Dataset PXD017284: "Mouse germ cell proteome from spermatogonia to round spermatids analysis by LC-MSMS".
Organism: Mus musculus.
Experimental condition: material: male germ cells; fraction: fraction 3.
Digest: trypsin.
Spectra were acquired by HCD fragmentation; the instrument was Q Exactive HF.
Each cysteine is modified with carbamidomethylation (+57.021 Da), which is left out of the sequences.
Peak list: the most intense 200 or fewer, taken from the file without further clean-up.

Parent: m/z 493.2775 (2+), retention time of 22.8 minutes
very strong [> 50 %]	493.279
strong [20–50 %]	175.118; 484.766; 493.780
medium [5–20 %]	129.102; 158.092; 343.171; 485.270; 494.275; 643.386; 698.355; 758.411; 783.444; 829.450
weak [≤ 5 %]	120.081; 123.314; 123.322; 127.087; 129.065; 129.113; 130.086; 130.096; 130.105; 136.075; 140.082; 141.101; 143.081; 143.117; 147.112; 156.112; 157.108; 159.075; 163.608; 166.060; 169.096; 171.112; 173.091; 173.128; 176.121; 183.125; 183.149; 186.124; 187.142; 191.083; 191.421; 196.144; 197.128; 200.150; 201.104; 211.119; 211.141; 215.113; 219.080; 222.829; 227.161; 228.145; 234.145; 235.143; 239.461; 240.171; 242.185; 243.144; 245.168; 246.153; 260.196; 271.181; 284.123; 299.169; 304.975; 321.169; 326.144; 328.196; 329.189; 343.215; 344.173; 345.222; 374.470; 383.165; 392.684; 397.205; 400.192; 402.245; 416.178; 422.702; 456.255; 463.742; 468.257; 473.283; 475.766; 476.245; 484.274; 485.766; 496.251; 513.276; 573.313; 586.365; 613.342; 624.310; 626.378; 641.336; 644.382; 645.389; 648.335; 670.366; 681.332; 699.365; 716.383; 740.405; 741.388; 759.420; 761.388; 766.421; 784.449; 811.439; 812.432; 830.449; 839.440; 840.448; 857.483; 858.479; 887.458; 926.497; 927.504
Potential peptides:
* RAN[Deamidated]GIQGLR	99%
PTMs: deamidation on N3; Monoisotopic mass: 984.5465 Da; Mass error: -6.1 ppm; Intensity explained: 72%; Bond coverage: 8 of 8; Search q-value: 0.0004; Measured neutral mass: 984.540 Da; Order not shown by the fragments: none
Fragment ions:
129.113  a1
143.117  GI-CO internal
157.108  y1-H2O
158.092  y1-NH3
171.112  GI internal
175.118  y1
176.121  y1 13C
200.150  a2
211.119  b2-NH3
228.145  b2
299.169  GIQ internal
321.169  b6++
326.144  b3-NH3
328.196  y3-NH3
343.171  b3
344.173  b3 13C
345.222  y3
383.165  b4-NH3
400.192  b4
456.255  y4-NH3
473.283  y4
484.274  precursor-H2O++
484.766  precursor-NH3++
485.270  precursor-NH3++ 13C
493.279  precursor++
493.780  precursor++ 13C
496.251  b5-NH3
513.276  b5
586.365  y5
613.342  a6
624.310  b6-NH3
641.336  b6
643.386  y6
681.332  b7-NH3
698.355  b7
699.365  b7 13C
741.388  y7-NH3
758.411  y7
759.420  y7 13C
783.444  a8
784.449  a8 13C
811.439  b8
829.450  y8
830.449  y8 13C